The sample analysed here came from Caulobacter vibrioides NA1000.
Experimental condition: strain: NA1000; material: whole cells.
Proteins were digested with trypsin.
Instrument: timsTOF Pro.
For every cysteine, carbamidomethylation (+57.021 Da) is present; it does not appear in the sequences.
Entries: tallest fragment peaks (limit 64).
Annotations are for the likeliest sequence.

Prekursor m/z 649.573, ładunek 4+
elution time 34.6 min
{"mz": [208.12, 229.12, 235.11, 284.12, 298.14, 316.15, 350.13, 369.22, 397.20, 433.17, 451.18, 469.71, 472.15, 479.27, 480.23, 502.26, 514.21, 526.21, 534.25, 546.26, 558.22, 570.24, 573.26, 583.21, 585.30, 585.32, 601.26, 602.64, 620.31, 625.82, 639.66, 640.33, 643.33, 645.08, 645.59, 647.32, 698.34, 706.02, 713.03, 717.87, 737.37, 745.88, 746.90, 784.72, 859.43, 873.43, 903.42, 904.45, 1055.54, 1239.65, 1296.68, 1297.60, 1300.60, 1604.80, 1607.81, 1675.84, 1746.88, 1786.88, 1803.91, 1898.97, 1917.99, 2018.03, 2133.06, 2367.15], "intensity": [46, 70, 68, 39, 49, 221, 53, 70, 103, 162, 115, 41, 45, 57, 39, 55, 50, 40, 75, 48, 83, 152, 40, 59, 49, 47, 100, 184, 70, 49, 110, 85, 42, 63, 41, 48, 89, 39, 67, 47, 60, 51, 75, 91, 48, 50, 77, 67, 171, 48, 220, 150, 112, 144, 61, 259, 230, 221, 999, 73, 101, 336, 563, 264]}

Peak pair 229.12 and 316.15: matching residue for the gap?
Gap 87.03: serine (S), residue mass 87.03.

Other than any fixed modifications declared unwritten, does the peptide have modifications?
No, none to report.

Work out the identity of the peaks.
[(502.26, "y4"), (1055.54, "y8"), (1239.65, "y10 +AL"), (1296.68, "y11 +G"), (745.88, "y13++ +GH"), (1604.80, "y14 +N"), (1675.84, "y15 +A"), (1746.88, "y16 +A"), (1803.91, "y17 +G"), (639.66, "y18+++ +I"), (2018.03, "y19 +T"), (2133.06, "y20 +D"), (2367.15, "y22 +SF"), (229.12, "b2 +DL"), (316.15, "b3 +S"), (640.33, "y11-NH3++"), (737.37, "y13-NH3++"), (1786.88, "y17-NH3"), (1898.97, "y18-H2O"), (298.14, "b3-H2O"), (645.08, "parent-H2O++++"), (235.11, "int. SF"), (350.13, "int. SFD"), (451.18, "int. SFDT")]

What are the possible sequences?
1. DLSFDTIGAANGHGALPHYRPTER [0.99]

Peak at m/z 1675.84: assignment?
For m/z 1675.84, the assignment is y15: the last 15 residues (ANGHGALPHYRPTER), charge 1+.